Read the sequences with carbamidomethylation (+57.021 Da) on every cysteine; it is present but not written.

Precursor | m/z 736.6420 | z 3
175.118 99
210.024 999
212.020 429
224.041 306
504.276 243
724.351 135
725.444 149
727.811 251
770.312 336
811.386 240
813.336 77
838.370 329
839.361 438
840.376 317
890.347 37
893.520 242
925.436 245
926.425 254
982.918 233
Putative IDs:
* LTHCEEPGDDENSGYTLDR | probable
PTMs: only the fixed ones
Formula: C89H134N26O38S
Theoretical neutral mass: 2206.9073 Da
Share of listed intensity explained: 24%
From protein: YD repeat-containing protein (PP_1887, Q88LP2)
Marked peaks:
175.118 99 y1
210.024 999 unknown
212.020 429 unknown
224.041 306 unknown
504.276 243 y4
724.351 135 y6
725.444 149 unknown
727.811 251 unknown
770.312 336 b6
811.386 240 y7
813.336 77 unknown
838.370 329 unknown
839.361 438 unknown
840.376 317 unknown
890.347 37 unknown
893.520 242 unknown
925.436 245 y8
926.425 254 unknown
982.918 233 unknown

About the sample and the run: This sample is of Pseudomonas putida KT2440 origin. The sample: strain: PaW85 (KT2440 isogenic); material: whole cells; genotype: truA deletion; medium: M9 glucose + casamino acids; time: mid-log phase. Proteolysis: trypsin. The mass spectrometer was LTQ Orbitrap XL.